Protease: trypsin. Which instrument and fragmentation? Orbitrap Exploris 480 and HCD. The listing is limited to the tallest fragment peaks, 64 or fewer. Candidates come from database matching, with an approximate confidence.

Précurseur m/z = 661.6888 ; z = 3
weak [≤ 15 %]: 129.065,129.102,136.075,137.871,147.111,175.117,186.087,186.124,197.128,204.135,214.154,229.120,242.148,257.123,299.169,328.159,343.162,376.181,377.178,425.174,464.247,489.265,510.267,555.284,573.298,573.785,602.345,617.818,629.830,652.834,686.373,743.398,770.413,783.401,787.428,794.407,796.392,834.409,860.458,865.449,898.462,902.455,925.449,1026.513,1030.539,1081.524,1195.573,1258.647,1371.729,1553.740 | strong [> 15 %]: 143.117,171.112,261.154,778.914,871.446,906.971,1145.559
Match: AVAGQANLLDKDGQIIN[Deamidated]GGK (0.99)
Modifications: deamidation on N17; Elemental formula: C84H143N25O30; Theoretical neutral mass: 1982.0433 Da; Mass error: +0.7 ppm; Explained intensity: 80%; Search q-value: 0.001; Precursor neutral mass: 1982.045 Da
Fragment assignments: int AG 129.07, y1-H2O 129.10, a2 143.12, y1 147.11, b2 171.11, int GQ 186.09, y2-H2O 186.12, y2 204.14, a3 214.15, b3 242.15, int AGQ 257.12, y3 261.15, b4 299.17, int AGQA 328.16, int IN[Deamidated]GG 343.16, y4 376.18, y5 489.27, y11++ 573.30, y6 602.35, y12++ 629.83, y13++ 686.37, y14++ 743.40, y8-NH3 770.41, y15++ 778.91, y8 787.43, y17++ 871.45, y18-NH3++ 898.46, y9 902.46, y18++ 906.97, y10 1030.54, y11 1145.56, y12 1258.65, y13 1371.73